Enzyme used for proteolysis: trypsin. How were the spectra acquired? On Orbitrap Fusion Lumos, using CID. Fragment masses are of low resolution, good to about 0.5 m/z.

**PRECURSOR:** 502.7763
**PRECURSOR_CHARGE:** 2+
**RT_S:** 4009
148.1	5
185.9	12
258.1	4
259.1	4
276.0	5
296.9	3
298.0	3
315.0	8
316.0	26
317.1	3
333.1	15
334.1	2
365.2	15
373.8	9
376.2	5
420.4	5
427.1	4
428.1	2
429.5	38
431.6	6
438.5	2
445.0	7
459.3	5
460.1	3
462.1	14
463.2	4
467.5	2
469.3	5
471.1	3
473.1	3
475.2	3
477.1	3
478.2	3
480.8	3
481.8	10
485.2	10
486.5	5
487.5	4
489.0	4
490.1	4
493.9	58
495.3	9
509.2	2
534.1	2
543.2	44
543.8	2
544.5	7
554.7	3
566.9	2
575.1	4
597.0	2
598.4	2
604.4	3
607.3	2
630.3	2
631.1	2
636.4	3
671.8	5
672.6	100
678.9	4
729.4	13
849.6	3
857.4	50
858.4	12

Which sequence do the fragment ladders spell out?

The precursor, m/z 502.7763 with charge state 2+, has neutral mass 1003.538 Da.

y series | from C-terminus | start H2O + H+ (19.018):
y1 148.1: +129.1 = E
y2 276.0: +127.9 = Q
y3 333.1: +57.1 = G
y4 462.1: +129.0 = E
y5 575.1: +113.0 = L/I
Subtract the last y ion from the whole peptide (MH+): 429.4 = perhaps A + E, or L/I + S, or T + V, after taking off the terminal +229.16 (order unknown)

Start at 1.007 (a proton) and follow the b series from the N-terminus:
b(n) 543.2: +542.2 = an unread stretch
b(n) 672.6: +129.4 = E
b(n) 729.4: +56.8 = G
b(n) 857.4: +128.0 = Q
Gap between the last b ion and the whole peptide (MH+, less water): 129.1 = E

Partial sequence: [429.4]LEGQE. L stands for leucine or isoleucine, which have the same mass.

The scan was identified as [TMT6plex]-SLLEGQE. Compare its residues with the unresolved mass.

429.4 Da is [TMT6plex]-SL, whose residues add up to 429.279.
Calculated mass 1003.539 Da; observed 1003.538 Da.

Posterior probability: 99%
Marked peaks: 148.1 y1 | 258.1 y2-H2O | 276.0 y2 | 316.0 y3-NH3 | 333.1 y3 | 462.1 y4 | 463.2 y4 iso1 | 493.9 precursor-H2O²⁺ | 543.2 b3 | 575.1 y5 | 672.6 b4 | 729.4 b5 | 857.4 b6 | 858.4 b6 iso1